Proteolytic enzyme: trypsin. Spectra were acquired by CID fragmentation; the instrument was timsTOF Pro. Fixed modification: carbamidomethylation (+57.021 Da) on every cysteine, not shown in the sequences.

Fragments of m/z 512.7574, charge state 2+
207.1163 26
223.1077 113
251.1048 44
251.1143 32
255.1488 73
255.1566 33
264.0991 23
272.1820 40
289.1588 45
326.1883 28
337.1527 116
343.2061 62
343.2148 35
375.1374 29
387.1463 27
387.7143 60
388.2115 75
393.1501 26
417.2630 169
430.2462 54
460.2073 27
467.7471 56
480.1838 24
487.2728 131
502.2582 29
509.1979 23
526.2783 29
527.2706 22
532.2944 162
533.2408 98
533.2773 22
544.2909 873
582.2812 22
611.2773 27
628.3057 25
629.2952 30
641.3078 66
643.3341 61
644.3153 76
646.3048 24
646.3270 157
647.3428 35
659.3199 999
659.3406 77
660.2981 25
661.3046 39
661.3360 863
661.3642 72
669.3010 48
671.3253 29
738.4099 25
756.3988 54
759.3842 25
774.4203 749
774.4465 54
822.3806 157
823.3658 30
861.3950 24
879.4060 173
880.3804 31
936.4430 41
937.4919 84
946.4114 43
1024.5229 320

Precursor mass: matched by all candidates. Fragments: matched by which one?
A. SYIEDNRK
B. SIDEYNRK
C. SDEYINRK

A - SYIEDNRK.

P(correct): 95%
Annotated peaks:
mz,ion
661.3360,y(5)
774.4203,y(6)
1024.5229,precursor
417.2630,y(3)
532.2944,y(4)
223.1077,a(2)
937.4919,y(7)
644.3153,y(5)-NH3
387.7143,y(6)^2
251.1048,b(2)